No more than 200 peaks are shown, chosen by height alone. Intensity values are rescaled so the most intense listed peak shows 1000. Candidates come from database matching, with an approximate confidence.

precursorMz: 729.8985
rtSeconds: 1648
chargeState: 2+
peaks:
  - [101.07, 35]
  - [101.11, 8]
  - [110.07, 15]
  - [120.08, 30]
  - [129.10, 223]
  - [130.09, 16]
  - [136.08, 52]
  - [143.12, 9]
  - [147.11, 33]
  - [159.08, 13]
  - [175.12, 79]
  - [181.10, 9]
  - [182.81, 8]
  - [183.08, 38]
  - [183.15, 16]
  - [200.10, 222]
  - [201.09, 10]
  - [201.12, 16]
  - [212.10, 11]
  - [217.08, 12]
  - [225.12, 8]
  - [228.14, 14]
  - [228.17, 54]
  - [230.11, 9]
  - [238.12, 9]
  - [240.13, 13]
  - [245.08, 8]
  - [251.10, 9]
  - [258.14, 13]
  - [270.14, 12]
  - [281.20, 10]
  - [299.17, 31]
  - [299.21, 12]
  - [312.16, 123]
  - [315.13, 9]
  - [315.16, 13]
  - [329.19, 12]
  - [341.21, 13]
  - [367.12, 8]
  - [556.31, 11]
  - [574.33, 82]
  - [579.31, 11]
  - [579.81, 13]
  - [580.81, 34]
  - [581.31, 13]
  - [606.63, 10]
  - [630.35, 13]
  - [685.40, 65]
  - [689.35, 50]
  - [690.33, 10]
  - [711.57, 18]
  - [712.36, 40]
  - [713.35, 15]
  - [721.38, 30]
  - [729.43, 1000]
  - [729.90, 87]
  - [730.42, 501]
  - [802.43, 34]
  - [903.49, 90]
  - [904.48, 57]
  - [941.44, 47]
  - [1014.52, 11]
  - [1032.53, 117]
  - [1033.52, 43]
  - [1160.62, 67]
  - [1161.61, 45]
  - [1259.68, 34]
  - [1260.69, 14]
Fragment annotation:
* 101.07 = imm(Q)
* 101.11 = imm(K)
* 175.12 = y1
* 183.08 = b2-NH3
* 200.10 = b2
* 228.14 = QV internal
* 228.17 = VK internal
* 240.13 = KE-H2O internal
* 258.14 = KE internal
* 299.17 = b3
* 556.31 = b5
* 574.33 = y5
* 580.81 = y10++
* 581.31 = y10++ iso1
* 630.35 = y11++
* 689.35 = y6
* 721.38 = precursor-NH3++
* 729.90 = precursor++
* 802.43 = y7
* 903.49 = y8
* 1014.52 = y9-H2O
* 1032.53 = y9
* 1160.62 = y10
* 1259.68 = y11
Call: AQVKETIDATLNR (near certain, 99%)
Precursor mass error: -0.9 ppm
Bond coverage: 8 of 12
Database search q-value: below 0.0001
Protein: Photosynthesis system II assembly factor Ycf48/Hcf136-like domain-containing protein (PTTT1_LOCUS40653, A0A8J9SFF9)
Protein's organism: Phaeodactylum tricornutum

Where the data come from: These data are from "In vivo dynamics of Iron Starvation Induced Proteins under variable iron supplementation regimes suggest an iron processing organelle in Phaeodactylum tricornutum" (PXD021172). Source species: Phaeodactylum tricornutum. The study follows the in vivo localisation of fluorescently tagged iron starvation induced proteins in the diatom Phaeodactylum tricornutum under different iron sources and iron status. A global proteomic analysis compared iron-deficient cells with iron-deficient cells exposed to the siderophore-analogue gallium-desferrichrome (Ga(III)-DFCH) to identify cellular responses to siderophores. Experimental condition: material: cells. Digestion: trypsin. Mass spectrometer used: Q Exactive Plus.